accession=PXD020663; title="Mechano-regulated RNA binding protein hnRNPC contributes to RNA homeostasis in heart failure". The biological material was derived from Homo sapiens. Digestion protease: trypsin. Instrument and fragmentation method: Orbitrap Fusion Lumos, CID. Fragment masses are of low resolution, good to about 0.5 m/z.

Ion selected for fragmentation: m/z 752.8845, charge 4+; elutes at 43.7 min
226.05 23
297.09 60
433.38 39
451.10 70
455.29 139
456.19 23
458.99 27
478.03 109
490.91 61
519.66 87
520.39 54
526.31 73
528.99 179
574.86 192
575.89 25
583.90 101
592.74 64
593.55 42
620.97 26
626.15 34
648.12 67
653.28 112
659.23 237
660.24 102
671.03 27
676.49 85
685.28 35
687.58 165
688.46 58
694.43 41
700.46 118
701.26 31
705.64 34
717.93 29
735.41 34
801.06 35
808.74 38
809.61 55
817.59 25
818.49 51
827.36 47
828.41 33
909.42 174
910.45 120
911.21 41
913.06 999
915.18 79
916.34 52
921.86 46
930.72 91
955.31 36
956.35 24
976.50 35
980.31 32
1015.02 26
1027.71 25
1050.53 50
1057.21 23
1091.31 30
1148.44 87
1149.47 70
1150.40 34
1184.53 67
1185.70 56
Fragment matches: 626.15 [y(5)]; 909.42 [y(8)]; 455.29 [y(8)(2+)]; 980.31 [y(9)]; 1148.44 [y(11)]; 574.86 [y(11)(2+)]; 687.58 [y(13)(2+)]; 976.50 [y(18)(2+)]; 659.23 [b(4)]; 827.36 [b(6)]; 1184.53 [b(9)]; 930.72 [b(15)(2+)]; 528.99 [y(4) or b(8)(2+)]; 660.24 [b(4) 13C]; 828.41 [b(6) 13C]; 910.45 [y(8) 13C]; 1149.47 [y(11) 13C]; 1185.70 [b(9) 13C]
Best match: (+304.21)-GAPEPAQTQPQPQPQPAAPEGPEQPR isolated at M+1
Certainty: 35%
Alternatives: (+304.21)-GAPEPAQTQPQ(+0.98)PQPQPAAPEGPEQPR, 25%; (+304.21)-GAPEPAQTQPQPQ(+0.98)PQPAAPEGPEQPR, 20%; (+304.21)-GAPEPAQTQPQPQPQ(+0.98)PAAPEGPEQPR, 5%; something else, 15%
Protein's organism: Homo sapiens
Precursor neutral mass: 3007.509 Da (M+1 peak)